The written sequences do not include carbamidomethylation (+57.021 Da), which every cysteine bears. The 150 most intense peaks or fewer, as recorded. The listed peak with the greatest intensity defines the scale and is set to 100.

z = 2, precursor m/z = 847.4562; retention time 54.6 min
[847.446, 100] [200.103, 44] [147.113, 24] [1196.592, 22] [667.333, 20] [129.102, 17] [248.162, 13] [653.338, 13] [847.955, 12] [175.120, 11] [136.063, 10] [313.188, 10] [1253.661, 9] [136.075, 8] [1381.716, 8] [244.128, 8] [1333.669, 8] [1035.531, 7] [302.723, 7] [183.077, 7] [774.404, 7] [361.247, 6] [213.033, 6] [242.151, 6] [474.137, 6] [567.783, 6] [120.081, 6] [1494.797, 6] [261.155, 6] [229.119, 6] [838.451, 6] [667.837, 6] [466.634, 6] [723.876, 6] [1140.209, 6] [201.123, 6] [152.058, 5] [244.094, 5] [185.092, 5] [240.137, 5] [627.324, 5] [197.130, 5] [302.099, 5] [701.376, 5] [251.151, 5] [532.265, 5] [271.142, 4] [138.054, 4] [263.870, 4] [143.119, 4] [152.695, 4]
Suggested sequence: AQLQAANDRIDHLTK
Confidence: secure, 99%
Also possible: n/a
Modifications: none
Precursor mass error: +4.2 ppm
Species: Caenorhabditis elegans
Precursor neutral mass: 1692.898 Da
Peak labels: y1-H2O at 129.10, y1 at 147.11, b2-NH3 at 183.08, b2 at 200.10, internal-ID-CO at 201.12, internal-ID at 229.12, internal-QL at 242.15, y2 at 248.16, internal-HL at 251.15, internal-QAA at 271.14, b3 at 313.19, y3 at 361.25, y11 2+ at 627.32, b12 2+ at 667.33, b12 2+ isotope at 667.84, b13 2+ at 723.88, b14 2+ at 774.40, p-H2O 2+ at 838.45, b11 at 1196.59, y11 at 1253.66, b12 at 1333.67, y12 at 1381.72, y13 at 1494.80

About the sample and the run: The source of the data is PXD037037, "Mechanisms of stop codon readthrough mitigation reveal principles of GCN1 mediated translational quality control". Species listed for the study: Caenorhabditis elegans and Homo sapiens. Digestion: trypsin. Recorded with HCD fragmentation (instrument: Q Exactive HF).